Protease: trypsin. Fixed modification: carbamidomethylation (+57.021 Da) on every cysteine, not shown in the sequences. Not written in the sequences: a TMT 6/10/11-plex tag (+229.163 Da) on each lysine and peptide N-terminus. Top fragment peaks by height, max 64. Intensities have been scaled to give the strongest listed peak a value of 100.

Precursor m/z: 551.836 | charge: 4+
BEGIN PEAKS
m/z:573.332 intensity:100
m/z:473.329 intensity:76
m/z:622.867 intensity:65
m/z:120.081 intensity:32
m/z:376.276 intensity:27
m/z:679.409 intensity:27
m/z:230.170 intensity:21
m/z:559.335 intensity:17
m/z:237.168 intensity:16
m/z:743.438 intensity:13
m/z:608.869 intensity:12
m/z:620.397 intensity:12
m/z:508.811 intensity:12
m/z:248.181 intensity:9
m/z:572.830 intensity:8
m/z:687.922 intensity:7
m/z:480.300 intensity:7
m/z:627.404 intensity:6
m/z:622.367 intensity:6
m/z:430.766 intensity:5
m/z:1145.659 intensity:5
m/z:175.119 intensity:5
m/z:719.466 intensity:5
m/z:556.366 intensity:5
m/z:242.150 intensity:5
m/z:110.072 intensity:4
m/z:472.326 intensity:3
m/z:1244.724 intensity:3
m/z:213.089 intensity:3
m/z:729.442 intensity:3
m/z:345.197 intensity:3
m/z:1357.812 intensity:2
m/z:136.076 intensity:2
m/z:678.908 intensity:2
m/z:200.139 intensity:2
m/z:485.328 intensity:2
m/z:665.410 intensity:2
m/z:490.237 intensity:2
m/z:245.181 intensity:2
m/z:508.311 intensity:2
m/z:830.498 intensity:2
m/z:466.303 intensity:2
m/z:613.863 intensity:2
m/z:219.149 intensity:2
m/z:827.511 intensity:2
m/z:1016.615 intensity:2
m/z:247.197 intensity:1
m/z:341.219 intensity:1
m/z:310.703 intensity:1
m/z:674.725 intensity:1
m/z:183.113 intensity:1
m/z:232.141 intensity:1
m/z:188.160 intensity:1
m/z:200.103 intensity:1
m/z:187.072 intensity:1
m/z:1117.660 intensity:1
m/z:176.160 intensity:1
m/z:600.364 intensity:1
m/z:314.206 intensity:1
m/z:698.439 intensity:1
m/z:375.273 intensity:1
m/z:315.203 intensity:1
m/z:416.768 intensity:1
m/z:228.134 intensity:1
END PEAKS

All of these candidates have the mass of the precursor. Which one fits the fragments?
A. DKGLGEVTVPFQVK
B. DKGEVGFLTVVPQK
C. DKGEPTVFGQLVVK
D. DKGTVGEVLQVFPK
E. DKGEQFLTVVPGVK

D.

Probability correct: 99%
Fragment assignments: 573.33 = b7^2, 473.33 = y2, 622.87 = b8^2, 120.08 = immonium F, 376.28 = y1, 679.41 = b9^2, 230.17 = intact tag, 237.17 = y2^2, 743.44 = b10^2, 620.40 = y3, 508.81 = b6^2, 480.30 = b5^2, 430.77 = b4^2, 1145.66 = b7, 719.47 = y4, 242.15 = int LQ, 1244.72 = b8, 345.20 = b1, 1357.81 = b9, 200.14 = int QV-CO, 830.50 = y5-NH3, 613.86 = b8-H2O^2, 1016.62 = b6, 341.22 = int VLQ, 310.70 = y3^2, 187.07 = int GE, 1117.66 = a7, 228.13 = int QV